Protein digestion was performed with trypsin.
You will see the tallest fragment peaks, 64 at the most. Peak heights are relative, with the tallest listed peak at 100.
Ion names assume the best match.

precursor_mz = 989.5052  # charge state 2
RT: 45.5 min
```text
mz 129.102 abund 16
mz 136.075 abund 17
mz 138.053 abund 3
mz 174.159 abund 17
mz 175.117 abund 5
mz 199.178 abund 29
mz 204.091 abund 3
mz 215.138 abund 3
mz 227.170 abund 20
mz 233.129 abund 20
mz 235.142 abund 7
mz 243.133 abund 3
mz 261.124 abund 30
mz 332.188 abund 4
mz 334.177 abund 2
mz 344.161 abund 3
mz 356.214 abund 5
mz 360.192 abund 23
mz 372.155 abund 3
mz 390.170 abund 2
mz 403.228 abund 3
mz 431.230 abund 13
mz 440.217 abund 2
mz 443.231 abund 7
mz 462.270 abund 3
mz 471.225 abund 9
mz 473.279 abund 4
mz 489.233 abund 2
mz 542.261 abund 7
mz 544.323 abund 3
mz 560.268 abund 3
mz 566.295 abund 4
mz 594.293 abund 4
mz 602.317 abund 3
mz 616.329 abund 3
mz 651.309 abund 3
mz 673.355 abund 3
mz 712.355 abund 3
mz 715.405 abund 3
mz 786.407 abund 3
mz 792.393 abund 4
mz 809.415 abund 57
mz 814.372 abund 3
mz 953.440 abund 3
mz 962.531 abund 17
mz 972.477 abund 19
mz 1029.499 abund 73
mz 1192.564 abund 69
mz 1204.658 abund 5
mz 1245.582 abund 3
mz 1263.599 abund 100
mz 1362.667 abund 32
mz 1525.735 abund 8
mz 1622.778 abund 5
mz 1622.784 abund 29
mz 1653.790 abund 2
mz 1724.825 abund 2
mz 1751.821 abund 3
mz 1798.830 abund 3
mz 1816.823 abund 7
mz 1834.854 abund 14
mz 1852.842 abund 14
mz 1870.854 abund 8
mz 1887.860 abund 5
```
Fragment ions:
* 1263.599 = y11
* 1029.499 = y9
* 1192.564 = y10
* 809.415 = y7
* 1362.667 = y12
* 261.124 = int PY
* 1622.784 = y14
* 199.178 = a2
* 360.192 = int PYV
* 233.129 = int PY-CO
* 972.477 = y8
* 136.075 = imm(Y)
* 431.230 = int PYVA
* 1525.735 = y13
* 356.214 = b3
* 175.117 = y1
* 594.293 = int PYVAY
* 792.393 = y7-NH3
* 651.309 = int PYVAYG
* 715.405 = b6
* 215.138 = int IE-CO
* 243.133 = int IE
* 712.355 = y6
* 1751.821 = y15
* 462.270 = y4
* 616.329 = b5
* 1245.582 = y11-H2O
* 489.233 = int EPYV
* 334.177 = int YVA
Suggested sequence: LIEPYVAYGYPSYSTVR
Confidence: near certain, 99%
Next best: none in contention
Theoretical neutral mass: 1976.9884 Da
Precursor error: +3.8 ppm
Backbone bonds with an ion: 12 of 16
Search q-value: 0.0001
Neutral mass: 1976.996 Da
Order not shown by the fragments: S12-Y13, S14-V16